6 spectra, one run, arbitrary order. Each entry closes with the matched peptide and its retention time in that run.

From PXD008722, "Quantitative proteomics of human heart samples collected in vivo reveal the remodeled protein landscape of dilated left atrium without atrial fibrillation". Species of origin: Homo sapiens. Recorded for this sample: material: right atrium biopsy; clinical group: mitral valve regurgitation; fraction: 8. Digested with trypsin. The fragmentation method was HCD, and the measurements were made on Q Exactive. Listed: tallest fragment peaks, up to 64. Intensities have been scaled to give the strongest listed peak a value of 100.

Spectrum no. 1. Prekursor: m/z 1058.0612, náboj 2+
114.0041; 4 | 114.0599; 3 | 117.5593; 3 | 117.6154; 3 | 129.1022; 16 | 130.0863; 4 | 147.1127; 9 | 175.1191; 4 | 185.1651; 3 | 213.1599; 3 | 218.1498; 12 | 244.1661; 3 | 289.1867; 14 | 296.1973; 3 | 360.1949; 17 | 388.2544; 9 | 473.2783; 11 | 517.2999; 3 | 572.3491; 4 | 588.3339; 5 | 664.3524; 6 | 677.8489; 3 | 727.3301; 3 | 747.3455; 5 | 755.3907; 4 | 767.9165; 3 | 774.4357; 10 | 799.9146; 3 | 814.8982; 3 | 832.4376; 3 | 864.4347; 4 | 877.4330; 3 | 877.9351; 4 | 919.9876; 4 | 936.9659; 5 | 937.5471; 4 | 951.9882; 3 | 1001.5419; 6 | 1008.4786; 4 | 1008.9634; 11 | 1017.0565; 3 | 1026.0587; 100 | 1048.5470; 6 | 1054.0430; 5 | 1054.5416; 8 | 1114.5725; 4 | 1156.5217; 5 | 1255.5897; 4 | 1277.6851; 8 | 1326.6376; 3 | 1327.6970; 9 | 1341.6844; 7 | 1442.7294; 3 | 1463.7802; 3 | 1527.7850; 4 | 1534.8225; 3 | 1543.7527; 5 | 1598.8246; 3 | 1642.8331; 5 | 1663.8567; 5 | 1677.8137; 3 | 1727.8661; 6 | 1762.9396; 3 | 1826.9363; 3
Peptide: VIM(ox)IVTDGRPQDSVAEVAAK
Chance of being right: 99%
Runners-up: nothing close
Ion assignments:
147.1127 → y1
218.1498 → y2
289.1867 → y3
388.2544 → y4
517.2999 → y5
588.3339 → y6
774.4357 → y8
1114.5725 → y11
1327.6970 → y13
664.3524 → y13 2+
1442.7294 → y14
1642.8331 → y16
951.9882 → y18 2+
213.1599 → b2
360.1949 → b3
473.2783 → b4
572.3491 → b5
1001.5419 → b9
1341.6844 → b12
1527.7850 → b14
1598.8246 → b15
799.9146 → b15 2+
1727.8661 → b16
864.4347 → b16 2+
1826.9363 → b17
129.1022 → y1-H2O
130.0863 → y1-NH3
919.9876 → y18-CH4SO 2+
296.1973 → b3-CH4SO
937.5471 → b9-CH4SO
1277.6851 → b12-CH4SO
1463.7802 → b14-CH4SO
755.3907 → b14-H2O 2+
1534.8225 → b15-CH4SO
1663.8567 → b16-CH4SO
1762.9396 → b17-CH4SO
185.1651 → a2
1026.0587 → precursor-CH4SO 2+
Recorded at 38.6 min

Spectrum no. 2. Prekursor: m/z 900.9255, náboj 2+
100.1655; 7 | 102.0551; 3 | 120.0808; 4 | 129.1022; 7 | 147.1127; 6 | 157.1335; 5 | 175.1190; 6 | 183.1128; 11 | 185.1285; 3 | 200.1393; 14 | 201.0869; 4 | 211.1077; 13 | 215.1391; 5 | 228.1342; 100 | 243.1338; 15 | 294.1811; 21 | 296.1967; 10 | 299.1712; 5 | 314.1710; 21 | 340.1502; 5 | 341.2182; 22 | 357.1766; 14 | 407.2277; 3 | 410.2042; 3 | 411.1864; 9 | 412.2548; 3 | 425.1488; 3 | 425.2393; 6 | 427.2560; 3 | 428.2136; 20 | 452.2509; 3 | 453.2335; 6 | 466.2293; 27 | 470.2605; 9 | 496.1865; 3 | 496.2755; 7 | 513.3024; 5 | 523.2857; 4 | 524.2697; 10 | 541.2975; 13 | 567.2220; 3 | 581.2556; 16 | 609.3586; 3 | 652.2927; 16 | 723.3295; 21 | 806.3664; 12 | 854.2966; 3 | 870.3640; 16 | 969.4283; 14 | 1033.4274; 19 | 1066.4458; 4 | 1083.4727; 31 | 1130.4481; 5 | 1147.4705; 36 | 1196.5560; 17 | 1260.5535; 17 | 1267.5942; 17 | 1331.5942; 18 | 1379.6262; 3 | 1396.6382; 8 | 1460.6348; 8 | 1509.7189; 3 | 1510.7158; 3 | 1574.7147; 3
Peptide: LNLEAINYM(ox)AADGDFK
Chance of being right: 99%
Runners-up: nothing close
Ion assignments:
147.1127 → y1
294.1811 → y2
466.2293 → y4
581.2556 → y5
652.2927 → y6
723.3295 → y7
870.3640 → y8
1033.4274 → y9
1147.4705 → y10
1260.5535 → y11
1331.5942 → y12
1460.6348 → y13
228.1342 → b2
341.2182 → b3
470.2605 → b4
541.2975 → b5
129.1022 → y1-H2O
806.3664 → y8-CH4SO
969.4283 → y9-CH4SO
1083.4727 → y10-CH4SO
1130.4481 → y10-NH3
1196.5560 → y11-CH4SO
1267.5942 → y12-CH4SO
1396.6382 → y13-CH4SO
1509.7189 → y14-CH4SO
211.1077 → b2-NH3
452.2509 → b4-H2O
453.2335 → b4-NH3
523.2857 → b5-H2O
524.2697 → b5-NH3
200.1393 → a2
513.3024 → a5
157.1335 → int(AI-CO)
185.1285 → int(AI)
201.0869 → int(EA)
215.1391 → int(LE-CO)
243.1338 → int(LE)
299.1712 → int(AIN)
314.1710 → int(LEA)
357.1766 → int(NLE)
425.1488 → int(NYM(ox))
427.2560 → int(LEAI)
428.2136 → int(NLEA)
496.1865 → int(NYM(ox)A)
102.0551 → imm. E
120.0808 → imm. F
1510.7158 → y14-CH4SO isotope
Recorded at 50.4 min

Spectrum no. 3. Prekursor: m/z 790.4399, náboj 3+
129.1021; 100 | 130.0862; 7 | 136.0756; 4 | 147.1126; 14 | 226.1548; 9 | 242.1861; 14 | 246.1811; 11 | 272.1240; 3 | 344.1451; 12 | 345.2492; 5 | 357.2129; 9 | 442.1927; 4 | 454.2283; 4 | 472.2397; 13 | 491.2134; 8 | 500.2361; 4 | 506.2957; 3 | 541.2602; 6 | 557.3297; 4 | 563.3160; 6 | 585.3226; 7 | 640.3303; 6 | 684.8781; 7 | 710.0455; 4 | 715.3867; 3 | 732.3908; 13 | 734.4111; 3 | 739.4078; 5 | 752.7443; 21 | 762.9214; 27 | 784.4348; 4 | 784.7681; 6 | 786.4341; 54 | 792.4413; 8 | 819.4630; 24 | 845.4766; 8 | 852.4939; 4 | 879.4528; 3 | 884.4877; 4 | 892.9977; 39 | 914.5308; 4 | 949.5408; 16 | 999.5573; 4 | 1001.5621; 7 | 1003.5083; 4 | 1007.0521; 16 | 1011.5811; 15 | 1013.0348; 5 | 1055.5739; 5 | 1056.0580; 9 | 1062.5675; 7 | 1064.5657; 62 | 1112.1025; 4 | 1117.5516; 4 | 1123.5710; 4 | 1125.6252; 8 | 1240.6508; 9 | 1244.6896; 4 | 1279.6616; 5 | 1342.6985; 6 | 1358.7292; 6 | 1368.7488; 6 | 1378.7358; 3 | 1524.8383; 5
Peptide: LKDDLFLGVKDNPKPSQEVVK
Chance of being right: 99%
Runners-up: nothing close
Ion assignments:
147.1126 → y1
246.1811 → y2
345.2492 → y3
786.4341 → y7
914.5308 → y8
1011.5811 → y9
506.2957 → y9 2+
1125.6252 → y10
563.3160 → y10 2+
1240.6508 → y11
1368.7488 → y12
684.8781 → y12 2+
734.4111 → y13 2+
1524.8383 → y14
762.9214 → y14 2+
819.4630 → y15 2+
892.9977 → y16 2+
949.5408 → y17 2+
1007.0521 → y18 2+
1064.5657 → y19 2+
710.0455 → y19 3+
752.7443 → y20 3+
242.1861 → b2
357.2129 → b3
472.2397 → b4
585.3226 → b5
732.3908 → b6
845.4766 → b7
1001.5621 → b9
1244.6896 → b11
1358.7292 → b12
792.4413 → b14 2+
884.4877 → b16 2+
1013.0348 → b18 2+
1062.5675 → b19 2+
1112.1025 → b20 2+
129.1021 → y1-H2O
130.0862 → y1-NH3
1056.0580 → y19-NH3 2+
454.2283 → b4-H2O
557.3297 → a5
784.4348 → precursor-H2O 3+
784.7681 → precursor-NH3 3+
226.1548 → int(PK)
344.1451 → int(DDL)
442.1927 → int(PSQE)
491.2134 → int(DDLF)
541.2602 → int(PSQEV)
640.3303 → int(PSQEVV)
Recorded at 31.5 min

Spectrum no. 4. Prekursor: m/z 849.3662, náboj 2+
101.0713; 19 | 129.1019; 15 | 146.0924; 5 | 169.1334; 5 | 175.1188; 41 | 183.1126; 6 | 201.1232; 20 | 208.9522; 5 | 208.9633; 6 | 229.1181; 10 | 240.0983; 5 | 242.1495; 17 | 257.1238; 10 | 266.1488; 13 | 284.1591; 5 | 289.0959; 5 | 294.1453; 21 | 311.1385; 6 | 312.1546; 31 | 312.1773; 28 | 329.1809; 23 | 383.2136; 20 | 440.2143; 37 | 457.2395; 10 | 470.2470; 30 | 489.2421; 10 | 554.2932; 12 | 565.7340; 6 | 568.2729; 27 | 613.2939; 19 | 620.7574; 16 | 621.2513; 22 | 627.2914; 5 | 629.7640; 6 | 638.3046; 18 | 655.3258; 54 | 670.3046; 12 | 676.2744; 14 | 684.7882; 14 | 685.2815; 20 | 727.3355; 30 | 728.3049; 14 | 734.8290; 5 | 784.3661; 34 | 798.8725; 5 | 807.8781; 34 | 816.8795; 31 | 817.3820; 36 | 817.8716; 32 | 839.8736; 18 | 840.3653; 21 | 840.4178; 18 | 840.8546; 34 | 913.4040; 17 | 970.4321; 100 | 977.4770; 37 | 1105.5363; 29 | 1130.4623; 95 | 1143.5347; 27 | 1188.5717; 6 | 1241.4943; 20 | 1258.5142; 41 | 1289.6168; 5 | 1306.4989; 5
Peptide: (pyro)-QSLQQC(cam)GEEGQSAHR
Chance of being right: 99%
Runners-up: nothing close
Ion assignments:
175.1188 → y1
312.1773 → y2
383.2136 → y3
470.2470 → y4
655.3258 → y6
784.3661 → y7
913.4040 → y8
970.4321 → y9
1130.4623 → y10
565.7340 → y10 2+
1258.5142 → y11
629.7640 → y11 2+
312.1546 → b3
440.2143 → b4
568.2729 → b5
728.3049 → b6
638.3046 → y6-NH3
1241.4943 → y11-NH3
620.7574 → y11-H2O 2+
621.2513 → y11-NH3 2+
684.7882 → y12-H2O 2+
685.2815 → y12-NH3 2+
294.1453 → b3-H2O
284.1591 → a3
840.3653 → precursor-H2O 2+
840.8546 → precursor-NH3 2+
183.1126 → int(SL-H2O)
201.1232 → int(SL)
242.1495 → int(LQ)
257.1238 → int(QQ)
289.0959 → int(QC(cam))
329.1809 → int(SLQ)
457.2395 → int(SLQQ)
101.0713 → imm. Q
Recorded at 16.3 min

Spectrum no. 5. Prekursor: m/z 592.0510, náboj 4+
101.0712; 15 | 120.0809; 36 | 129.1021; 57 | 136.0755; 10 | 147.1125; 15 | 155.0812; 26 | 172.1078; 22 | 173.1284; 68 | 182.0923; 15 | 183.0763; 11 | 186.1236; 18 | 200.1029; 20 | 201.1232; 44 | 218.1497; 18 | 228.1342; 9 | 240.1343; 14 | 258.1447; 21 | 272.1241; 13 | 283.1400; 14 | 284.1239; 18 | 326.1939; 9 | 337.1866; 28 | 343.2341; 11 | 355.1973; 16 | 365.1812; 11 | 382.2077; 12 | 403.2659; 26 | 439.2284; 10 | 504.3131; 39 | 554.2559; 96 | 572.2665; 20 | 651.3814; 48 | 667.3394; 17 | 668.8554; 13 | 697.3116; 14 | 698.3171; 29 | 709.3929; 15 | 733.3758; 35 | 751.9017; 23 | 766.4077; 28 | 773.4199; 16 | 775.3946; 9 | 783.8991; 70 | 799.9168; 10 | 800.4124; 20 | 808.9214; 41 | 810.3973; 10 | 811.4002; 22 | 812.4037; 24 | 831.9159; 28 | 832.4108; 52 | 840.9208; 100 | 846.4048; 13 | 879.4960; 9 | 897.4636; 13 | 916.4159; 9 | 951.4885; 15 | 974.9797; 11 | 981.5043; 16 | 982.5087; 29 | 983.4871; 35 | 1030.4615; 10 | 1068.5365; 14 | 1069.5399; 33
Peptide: QATVGDINTERPGM(ox)LDFTGKAK
Chance of being right: 99%
Runners-up: nothing close
Ion assignments:
147.1125 → y1
218.1497 → y2
403.2659 → y4
504.3131 → y5
651.3814 → y6
326.1939 → y6 2+
766.4077 → y7
879.4960 → y8
668.8554 → y12 2+
733.3758 → y13 2+
783.8991 → y14 2+
840.9208 → y15 2+
897.4636 → y16 2+
983.4871 → y18 2+
200.1029 → b2
572.2665 → b6
129.1021 → y1-H2O
201.1232 → y2-NH3
751.9017 → y14-CH4SO 2+
808.9214 → y15-CH4SO 2+
831.9159 → y15-H2O 2+
832.4108 → y15-NH3 2+
951.4885 → y18-CH4SO 2+
974.9797 → y18-NH3 2+
182.0923 → b2-H2O
183.0763 → b2-NH3
283.1400 → b3-H2O
284.1239 → b3-NH3
382.2077 → b4-H2O
439.2284 → b5-H2O
554.2559 → b6-H2O
667.3394 → b7-H2O
101.0712 → a1
172.1078 → a2
155.0812 → int(PG)
186.1236 → int(GK)
228.1342 → int(IN)
240.1343 → int(TVG-H2O)
258.1447 → int(TVG)
272.1241 → int(VGD)
120.0809 → imm. F
Recorded at 31.2 min

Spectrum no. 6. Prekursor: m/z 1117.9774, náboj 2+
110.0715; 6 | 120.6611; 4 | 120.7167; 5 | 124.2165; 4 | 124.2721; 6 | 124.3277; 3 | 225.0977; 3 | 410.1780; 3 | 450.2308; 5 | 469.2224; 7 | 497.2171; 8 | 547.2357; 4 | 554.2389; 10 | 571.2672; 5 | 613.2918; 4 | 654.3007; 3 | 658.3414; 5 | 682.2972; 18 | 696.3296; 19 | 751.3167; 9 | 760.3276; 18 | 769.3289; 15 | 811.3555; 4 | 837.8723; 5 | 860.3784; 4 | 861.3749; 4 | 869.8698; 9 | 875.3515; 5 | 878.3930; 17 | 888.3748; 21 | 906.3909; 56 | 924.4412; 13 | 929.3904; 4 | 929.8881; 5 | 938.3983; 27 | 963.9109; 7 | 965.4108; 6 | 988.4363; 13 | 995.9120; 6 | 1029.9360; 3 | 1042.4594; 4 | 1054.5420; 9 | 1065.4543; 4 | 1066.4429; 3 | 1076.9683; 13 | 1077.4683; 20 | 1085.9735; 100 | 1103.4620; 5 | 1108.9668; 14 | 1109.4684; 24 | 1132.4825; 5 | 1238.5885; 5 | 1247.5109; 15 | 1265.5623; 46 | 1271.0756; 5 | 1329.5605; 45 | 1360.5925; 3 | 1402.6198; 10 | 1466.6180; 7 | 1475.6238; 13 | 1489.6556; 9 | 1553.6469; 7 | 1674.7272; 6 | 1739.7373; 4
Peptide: LMDHGQSHPEDIDM(ox)YSTRS
Chance of being right: 99%
Runners-up: nothing close
Ion assignments:
450.2308 → y4
613.2918 → y5
760.3276 → y6
875.3515 → y7
988.4363 → y8
1103.4620 → y9
1329.5605 → y11
1466.6180 → y12
1553.6469 → y13
869.8698 → y15 2+
938.3983 → y16 2+
995.9120 → y17 2+
497.2171 → b4
554.2389 → b5
682.2972 → b6
769.3289 → b7
906.3909 → b8
1132.4825 → b10
1247.5109 → b11
1360.5925 → b12
1475.6238 → b13
1065.4543 → b18 2+
696.3296 → y6-CH4SO
811.3555 → y7-CH4SO
924.4412 → y8-CH4SO
1265.5623 → y11-CH4SO
1402.6198 → y12-CH4SO
1489.6556 → y13-CH4SO
1674.7272 → y15-CH4SO
837.8723 → y15-CH4SO 2+
929.3904 → y16-H2O 2+
929.8881 → y16-NH3 2+
963.9109 → y17-CH4SO 2+
751.3167 → b7-H2O
888.3748 → b8-H2O
469.2224 → a4
654.3007 → a6
878.3930 → a8
1085.9735 → precursor-CH4SO 2+
1108.9668 → precursor-H2O 2+
1109.4684 → precursor-NH3 2+
225.0977 → int(SH)
410.1780 → int(HGQS)
110.0715 → imm. H
Recorded at 21.1 min